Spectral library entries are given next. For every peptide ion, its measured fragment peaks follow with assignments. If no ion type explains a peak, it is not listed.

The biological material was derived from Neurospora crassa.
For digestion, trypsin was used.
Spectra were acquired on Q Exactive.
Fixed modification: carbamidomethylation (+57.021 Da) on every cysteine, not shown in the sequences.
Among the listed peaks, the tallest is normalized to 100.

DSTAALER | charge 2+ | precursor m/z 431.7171
102.056=25 = imm E
112.087=12 = imm R-NH3
158.092=17 = y1-NH3
175.072=32 = a2
175.120=100 = y1
185.056=13 = b2-H2O
226.120=30 = internal TAA-H2O
244.130=10 = internal TAA
286.104=23 = b3-H2O
287.135=15 = y2-NH3
304.162=24 = y2
417.247=34 = y3
488.284=95 = y4
541.312=19 = y5-H2O
559.321=78 = y5
660.369=36 = y6
Confidence: almost certain, 99%

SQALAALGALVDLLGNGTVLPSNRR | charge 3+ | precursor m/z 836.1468
101.072=8 = imm Q
157.134=10 = internal AL-CO
171.114=9 = internal LG
175.120=21 = y1
183.150=6 = internal LP-CO
185.129=19 = internal AL
199.072=11 = b2-NH3
211.145=8 = internal LP
216.099=100 = b2
242.151=11 = internal ALG
256.166=14 = internal ALA
269.125=10 = b3-H2O
270.109=10 = b3-NH3
287.136=86 = b3
313.188=8 = internal QAL
327.205=12 = internal ALAA
328.189=6 = internal LVD
369.251=6 = internal LAAL
400.221=7 = b4
453.248=6 = b5-H2O
524.284=8 = b6-H2O
612.321=18 = y5-NH3
629.346=8 = y5
698.906=81 = y13^2+
725.403=6 = y6-NH3
756.415=7 = y14^2+
805.950=7 = y15^2+
862.491=10 = y16^2+
898.018=13 = y17^2+
926.527=64 = y18^2+
983.069=34 = y19^2+
1018.588=42 = y20^2+
1045.588=7 = y21-NH3^2+
1054.108=51 = y21^2+
1110.643=21 = y22^2+
1146.171=34 = y23^2+
1153.613=14 = y11-NH3
Confidence: highly likely, 90%

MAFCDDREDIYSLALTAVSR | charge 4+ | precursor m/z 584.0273
102.056=8 = imm E
104.054=31 = imm M
120.081=87 = imm F
136.076=100 = imm Y
143.118=12 = internal AV-CO
145.098=11 = internal TA-CO
157.134=13 = internal LA-CO
158.092=10 = y1-NH3
171.113=11 = internal AV
173.093=12 = internal TA
173.129=27 = internal SL-CO
175.090=29 = a2
175.120=42 = y1
185.130=12 = internal LA
187.144=15 = internal LT-CO
197.129=12 = internal LT-H2O
201.124=17 = internal SL
203.086=26 = b2
215.139=9 = internal LT
245.126=16 = y2-NH3
262.151=16 = y2
272.161=8 = internal SLA
361.219=37 = y3
432.258=62 = y4
533.305=96 = y5
570.711=19 = b9^2+
627.248=7 = b10^2+
628.378=12 = y6-H2O
646.390=39 = y6
699.423=12 = y7-H2O
717.431=18 = y7
1140.412=26 = b9
1253.495=13 = b10
Confidence: almost certain, 99%

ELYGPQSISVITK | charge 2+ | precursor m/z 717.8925
101.072=28 = imm Q
102.056=15 = a1
129.103=45 = y1-H2O
130.087=13 = y1-NH3
136.076=84 = imm Y
147.113=31 = y1
215.140=100 = a2
225.124=25 = b2-H2O
243.134=46 = b2
248.162=20 = y2
283.141=9 = internal GPQ
313.151=8 = internal PQS
329.182=9 = internal QSI
361.245=10 = y3
486.790=13 = y9^2+
547.348=22 = y5
747.464=25 = y7
858.490=8 = y8-NH3
875.516=8 = y8
972.587=11 = y9
1029.591=12 = y10
1192.646=11 = y11
Confidence: almost certain, 99%

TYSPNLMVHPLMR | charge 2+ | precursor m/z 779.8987
104.054=17 = imm M
110.072=37 = imm H
136.076=100 = imm Y
175.120=55 = y1
237.124=60 = a2
265.119=25 = b2
325.188=26 = internal PNL
499.268=10 = y4-NH3
516.302=42 = y4
653.356=32 = y5
752.420=27 = y6
883.466=40 = y7
996.544=18 = y8
1207.644=10 = y10
Confidence: almost certain, 99%